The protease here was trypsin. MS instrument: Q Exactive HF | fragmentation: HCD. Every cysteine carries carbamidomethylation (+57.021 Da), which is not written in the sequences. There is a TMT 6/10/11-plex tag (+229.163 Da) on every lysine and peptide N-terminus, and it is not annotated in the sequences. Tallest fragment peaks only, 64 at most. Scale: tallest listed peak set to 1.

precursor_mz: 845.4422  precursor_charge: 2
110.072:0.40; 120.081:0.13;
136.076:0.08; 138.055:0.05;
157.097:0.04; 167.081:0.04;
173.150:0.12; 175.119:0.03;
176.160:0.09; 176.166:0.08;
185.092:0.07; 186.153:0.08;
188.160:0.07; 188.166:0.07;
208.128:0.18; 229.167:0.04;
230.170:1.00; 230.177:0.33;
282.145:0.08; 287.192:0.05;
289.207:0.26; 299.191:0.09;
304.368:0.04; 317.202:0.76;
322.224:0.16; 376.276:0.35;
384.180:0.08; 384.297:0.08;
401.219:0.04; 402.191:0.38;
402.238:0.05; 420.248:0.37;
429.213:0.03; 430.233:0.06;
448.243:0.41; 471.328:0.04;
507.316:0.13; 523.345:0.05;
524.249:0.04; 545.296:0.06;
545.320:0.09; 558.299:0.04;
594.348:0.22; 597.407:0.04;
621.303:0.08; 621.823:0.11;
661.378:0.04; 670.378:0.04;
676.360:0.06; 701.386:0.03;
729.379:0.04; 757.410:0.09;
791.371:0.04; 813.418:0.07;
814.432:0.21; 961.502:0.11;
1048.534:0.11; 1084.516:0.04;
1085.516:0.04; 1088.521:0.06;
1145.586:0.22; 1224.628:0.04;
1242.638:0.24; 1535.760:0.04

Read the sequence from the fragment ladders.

The precursor is at m/z 845.4422, its charge is 2+, and its neutral mass is 1688.870 Da.

y series from the C-terminal end, starting value H2O + H+ (19.018):
y1 376.276: +357.258 = K(+229.16)
y2 507.316: +131.040 = M
y3 594.348: +87.032 = S
y4 757.410: +163.062 = Y
y5 814.432: +57.022 = G
y6 961.502: +147.070 = F
y7 1048.534: +87.032 = S
y8 1145.586: +97.052 = P
y9 1242.638: +97.052 = P
The gap from the last y ion to the whole peptide (MH+) is 447.24, which corresponds to a gap, perhaps A + M(+15.99), or M + S, after taking off the terminal +229.16

The b ions, taken from the N-terminus, build up from a proton (1.007):
b1 317.202: +316.195 = S with the terminal +229.16
b2 448.243: +131.041 = M
b3 545.296: +97.053 = P
b5 729.379: +184.083 = a gap, perhaps P + S

The peptide matched here is SMPPSFGYSMK; its mass is calculated as 1688.867 Da.

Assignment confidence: confident, 99%
Peak assignments:
| m/z | ion |
|---|---|
| 120.081 | imm F |
| 136.076 | imm Y |
| 157.097 | internal PS-28 |
| 167.081 | internal PS-18 |
| 185.092 | internal PS |
| 230.170 | cleaved tag |
| 282.145 | internal PPS |
| 289.207 | a1 |
| 317.202 | b1 |
| 376.276 | y1 |
| 420.248 | a2 |
| 429.213 | internal PPSF |
| 430.233 | b2-18 |
| 448.243 | b2 |
| 507.316 | y2 |
| 545.296 | b3 |
| 594.348 | y3 |
| 621.823 | y9^2 |
| 701.386 | a5 |
| 729.379 | b5 |
| 757.410 | y4 |
| 814.432 | y5 |
| 961.502 | y6 |
| 1048.534 | y7 |
| 1145.586 | y8 |
| 1224.628 | y9-18 |
| 1242.638 | y9 |